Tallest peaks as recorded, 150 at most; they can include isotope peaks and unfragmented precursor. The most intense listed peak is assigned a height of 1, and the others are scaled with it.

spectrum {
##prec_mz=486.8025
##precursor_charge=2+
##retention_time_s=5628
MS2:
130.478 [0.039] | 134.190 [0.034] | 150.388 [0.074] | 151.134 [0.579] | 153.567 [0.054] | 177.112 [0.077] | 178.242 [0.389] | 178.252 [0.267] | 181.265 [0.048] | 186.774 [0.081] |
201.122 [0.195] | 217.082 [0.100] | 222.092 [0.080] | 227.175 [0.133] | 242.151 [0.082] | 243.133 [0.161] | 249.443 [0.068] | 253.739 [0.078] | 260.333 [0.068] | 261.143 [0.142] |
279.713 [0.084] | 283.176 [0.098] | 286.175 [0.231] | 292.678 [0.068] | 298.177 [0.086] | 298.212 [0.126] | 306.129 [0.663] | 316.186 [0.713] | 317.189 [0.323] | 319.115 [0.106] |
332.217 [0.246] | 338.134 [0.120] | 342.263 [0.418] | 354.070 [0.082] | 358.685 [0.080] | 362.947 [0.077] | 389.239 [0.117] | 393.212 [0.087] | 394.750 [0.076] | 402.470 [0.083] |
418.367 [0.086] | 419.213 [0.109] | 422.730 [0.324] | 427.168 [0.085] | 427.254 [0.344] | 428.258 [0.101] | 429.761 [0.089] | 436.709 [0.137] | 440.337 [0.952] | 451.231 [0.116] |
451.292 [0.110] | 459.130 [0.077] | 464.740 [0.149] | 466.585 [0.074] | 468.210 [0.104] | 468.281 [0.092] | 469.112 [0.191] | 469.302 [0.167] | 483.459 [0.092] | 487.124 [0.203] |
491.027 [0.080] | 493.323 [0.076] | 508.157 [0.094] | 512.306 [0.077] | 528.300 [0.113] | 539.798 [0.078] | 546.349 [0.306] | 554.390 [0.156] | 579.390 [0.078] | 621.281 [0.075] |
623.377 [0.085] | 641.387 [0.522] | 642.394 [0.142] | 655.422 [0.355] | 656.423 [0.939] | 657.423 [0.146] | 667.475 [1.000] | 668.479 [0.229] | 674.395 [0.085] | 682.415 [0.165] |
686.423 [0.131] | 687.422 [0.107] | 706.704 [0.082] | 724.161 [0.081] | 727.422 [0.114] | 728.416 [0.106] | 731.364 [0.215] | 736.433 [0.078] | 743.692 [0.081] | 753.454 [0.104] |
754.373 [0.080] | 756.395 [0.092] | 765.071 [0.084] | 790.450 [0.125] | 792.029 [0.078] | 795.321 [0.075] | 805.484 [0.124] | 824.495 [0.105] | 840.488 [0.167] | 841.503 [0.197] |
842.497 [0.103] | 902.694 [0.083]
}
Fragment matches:
- 332.217: y3
- 546.349: y5
- 298.212: b3
- 427.254: b4
- 528.300: b5
- 641.387: b6
- 728.416: b7
- 841.503: b8
- 227.175: y2-H2O
- 623.377: b6-H2O
- 428.258: b4 iso1
- 642.394: b6 iso1
Assignment: ALLETLSLL [0.90]
PTMs: none; Calculated monoisotopic mass: 971.5903 Da; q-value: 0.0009; Protein match: Stalled ribosome sensor GCN1 (GCN1, Q92616); Precursor neutral mass: 971.590 Da

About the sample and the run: Source organism: Homo sapiens. HLA class I immunoaffinity purification with pan-HLA antibody W6/32 from CD34-enriched progenitor cells; peptides separated on 25 cm PepMap nano-LC column, 90 min gradient, Orbitrap Fusion Lumos, data-dependent top-speed CID, m/z 400–650. Sample conditions: material: CD34-enriched hematopoietic progenitor cells from mobilized blood; clinical group: benign (no hematological malignancy); extract: HLA class I peptides (W6/32 immunoaffinity); method: nano-LC-MS/MS, Orbitrap Fusion Lumos, CID, positive. Take into account that no protease digestion was applied to these peptides. Precursor fragmentation: CID.